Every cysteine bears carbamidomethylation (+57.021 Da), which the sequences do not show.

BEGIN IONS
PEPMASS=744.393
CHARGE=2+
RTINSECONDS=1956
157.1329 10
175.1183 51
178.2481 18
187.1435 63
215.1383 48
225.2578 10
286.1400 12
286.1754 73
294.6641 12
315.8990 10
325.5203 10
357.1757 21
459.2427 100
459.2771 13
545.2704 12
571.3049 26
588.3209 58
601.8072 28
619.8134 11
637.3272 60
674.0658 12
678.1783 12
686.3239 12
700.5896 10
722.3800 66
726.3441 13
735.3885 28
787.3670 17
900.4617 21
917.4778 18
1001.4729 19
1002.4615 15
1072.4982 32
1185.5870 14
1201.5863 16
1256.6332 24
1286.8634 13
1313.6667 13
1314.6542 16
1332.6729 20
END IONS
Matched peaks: y7++ 459.2427, b3 286.1754, a2 187.1435, y11++ 637.3272, y4 588.3209, y1 175.1183, b2 215.1383, y9-NH3 1072.4982, precursor-H2O++ 735.3885, y10++ 601.8072, b6 571.3049, int ALGD 357.1757, b9 900.4617, y7 917.4778, y6-NH3 787.3670, y10-NH3 1185.5870, y3 459.2771, b12 1313.6667, y9++ 545.2704, int LGD 286.1400, y5-NH3 686.3239
Proposed peptide: TIALGDITDEQRR
P(correct): 99%
Elemental formula: C61H106N20O23
Explained intensity: 69%
Neutral mass: 1486.771 Da
Residues the ladder does not order: T1-I2, G5-D6, I7-D9, Q11-R12

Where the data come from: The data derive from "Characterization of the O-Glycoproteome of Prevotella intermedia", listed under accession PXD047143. Taxonomy: Prevotella intermedia ATCC 25611 = DSM 20706. Sample conditions: strain: ATCC 25611. Enzymatic digestion was performed using trypsin. What were the spectra measured on? Orbitrap Fusion Lumos.